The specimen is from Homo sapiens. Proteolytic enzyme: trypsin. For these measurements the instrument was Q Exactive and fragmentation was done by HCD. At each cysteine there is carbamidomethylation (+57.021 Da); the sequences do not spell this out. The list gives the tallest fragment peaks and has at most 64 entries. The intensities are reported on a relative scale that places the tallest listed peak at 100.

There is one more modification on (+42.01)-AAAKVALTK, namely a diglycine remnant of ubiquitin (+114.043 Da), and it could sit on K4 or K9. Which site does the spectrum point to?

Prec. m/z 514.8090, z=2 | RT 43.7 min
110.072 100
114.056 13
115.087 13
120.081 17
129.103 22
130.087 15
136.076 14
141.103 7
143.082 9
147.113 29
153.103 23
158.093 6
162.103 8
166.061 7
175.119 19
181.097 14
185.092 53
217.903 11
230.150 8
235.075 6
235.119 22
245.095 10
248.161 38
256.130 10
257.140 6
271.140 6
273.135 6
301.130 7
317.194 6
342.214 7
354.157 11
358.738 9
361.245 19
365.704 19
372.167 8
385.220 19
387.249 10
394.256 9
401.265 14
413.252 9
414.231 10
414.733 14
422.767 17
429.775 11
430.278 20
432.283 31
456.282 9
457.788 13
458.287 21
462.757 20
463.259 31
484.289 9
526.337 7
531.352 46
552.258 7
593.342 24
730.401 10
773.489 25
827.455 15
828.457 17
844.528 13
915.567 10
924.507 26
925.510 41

The site that agrees with y2 at 248.161, y4 at 432.283 and y5 at 531.352 is K4 and not K9. It is on K4, making the peptide (+42.01)-AAAK(+114.04)VALTK.

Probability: 99%
Annotated peaks: 114.06 [b1], 129.10 [y1-H2O], 130.09 [y1-NH3], 147.11 [y1], 185.09 [b2], 230.15 [y2-H2O], 248.16 [y2], 256.13 [b3], 361.25 [y3], 385.22 [internal AAK(+114.04)], 387.25 [y6²⁺], 413.25 [internal AK(+114.04)V], 422.77 [y7²⁺], 432.28 [y4], 458.29 [y8²⁺], 484.29 [internal AAK(+114.04)V], 526.34 [internal K(+114.04)VAL], 531.35 [y5], 773.49 [y6], 844.53 [y7], 915.57 [y8]